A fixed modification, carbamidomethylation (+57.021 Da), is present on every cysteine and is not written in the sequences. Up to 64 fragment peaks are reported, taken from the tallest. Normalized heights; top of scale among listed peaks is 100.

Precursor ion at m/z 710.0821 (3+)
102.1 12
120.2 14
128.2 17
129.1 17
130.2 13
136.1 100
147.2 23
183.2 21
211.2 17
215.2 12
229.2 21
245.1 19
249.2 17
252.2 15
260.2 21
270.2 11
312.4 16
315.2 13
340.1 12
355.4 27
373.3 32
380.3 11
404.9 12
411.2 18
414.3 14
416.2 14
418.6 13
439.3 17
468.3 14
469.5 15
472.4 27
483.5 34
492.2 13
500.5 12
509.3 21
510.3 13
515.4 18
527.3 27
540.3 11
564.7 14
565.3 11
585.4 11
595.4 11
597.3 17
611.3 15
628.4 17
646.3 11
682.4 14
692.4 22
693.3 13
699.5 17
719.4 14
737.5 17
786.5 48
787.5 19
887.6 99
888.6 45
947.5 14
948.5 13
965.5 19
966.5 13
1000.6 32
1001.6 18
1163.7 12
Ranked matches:
1) [+42.0106]-LNKEPIVEYLTSNIVLLK	85%
Modified residues: acetylation on the N-terminus; Monoisotopic mass: 2127.2191 Da; Mass error: +2.5 ppm; Matched intensity: 55%; Backbone bonds with an ion: 13 of 17; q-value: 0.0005
Ions assigned: y1 = 147.2, y2 = 260.2, y3 = 373.3, y4 = 472.4, y5 = 585.4, y6 = 699.5, y7 = 786.5, y8 = 887.6, y9 = 1000.6, y10 = 1163.7, b2 = 270.2, b4 = 527.3, b6 = 737.5, b8 = 965.5, b8^2 = 483.5, y1-18 = 129.1, y6-17 = 682.4, b4-18 = 509.3, b6-18 = 719.4, b8-18 = 947.5, immonium Y = 136.1, y7 13C = 787.5, y8 13C = 888.6, b8 13C = 966.5, y9 13C = 1001.6

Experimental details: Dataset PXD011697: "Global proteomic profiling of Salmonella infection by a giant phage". The sample is from Salmonella phage SPN3US. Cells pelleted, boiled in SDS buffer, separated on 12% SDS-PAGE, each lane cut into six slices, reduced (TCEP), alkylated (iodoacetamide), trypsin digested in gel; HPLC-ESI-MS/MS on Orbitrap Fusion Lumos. Experimental condition: material: cells; medium: M9CA medium with glucose. Proteolysis: trypsin. MS used: Orbitrap Fusion Lumos. Fragments were measured at unit resolution, so match them within 0.5 m/z.